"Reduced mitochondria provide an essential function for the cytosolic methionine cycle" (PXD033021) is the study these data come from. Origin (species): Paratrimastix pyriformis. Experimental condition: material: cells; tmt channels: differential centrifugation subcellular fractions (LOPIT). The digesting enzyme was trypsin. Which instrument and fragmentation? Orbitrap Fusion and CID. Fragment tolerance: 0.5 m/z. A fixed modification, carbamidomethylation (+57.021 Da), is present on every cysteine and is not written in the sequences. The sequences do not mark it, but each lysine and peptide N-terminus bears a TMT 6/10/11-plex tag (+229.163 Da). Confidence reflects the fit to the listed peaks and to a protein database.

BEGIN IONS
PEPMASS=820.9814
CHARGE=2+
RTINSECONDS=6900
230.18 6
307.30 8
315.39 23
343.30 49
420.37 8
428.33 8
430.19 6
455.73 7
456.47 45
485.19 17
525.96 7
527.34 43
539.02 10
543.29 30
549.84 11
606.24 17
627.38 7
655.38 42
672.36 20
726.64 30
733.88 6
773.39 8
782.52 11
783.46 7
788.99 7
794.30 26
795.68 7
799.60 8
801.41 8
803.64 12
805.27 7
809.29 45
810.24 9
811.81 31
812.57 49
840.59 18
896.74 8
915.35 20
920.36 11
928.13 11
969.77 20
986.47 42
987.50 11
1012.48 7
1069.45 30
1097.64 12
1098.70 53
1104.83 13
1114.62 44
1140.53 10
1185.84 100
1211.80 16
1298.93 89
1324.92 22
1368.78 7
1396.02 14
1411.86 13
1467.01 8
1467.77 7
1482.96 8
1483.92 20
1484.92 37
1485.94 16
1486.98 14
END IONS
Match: LLAQANEELLAAR
P(correct): 0.99
Competing matches: none
Modifications: only the fixed ones; Formula: C69[13C]4H126N19[15N]O22; Monoisotopic mass: 1639.9460 Da; Error: +1.4 ppm; Bonds covered: 12 of 12; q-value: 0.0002; Protein's organism: Paratrimastix pyriformis
Ions assigned:
a(1)	315.39
b(1)	343.30
a(2)	428.33
y(4)	430.19
b(2)	456.47
b(3)	527.34
y(5)	543.29
a(4)	627.38
b(4)	655.38
y(6)	672.36
b(5)	726.64
y(7)	801.41
precursor-H2O²⁺	811.81
b(6)	840.59
y(8)	915.35
b(7)	969.77
y(9)	986.47
y(9) M+1	987.50
y(10)-NH3	1097.64
b(8)	1098.70
y(10)	1114.62
y(11)	1185.84
b(9)	1211.80
y(12)	1298.93
b(10)	1324.92
b(11)	1396.02
b(12)	1467.01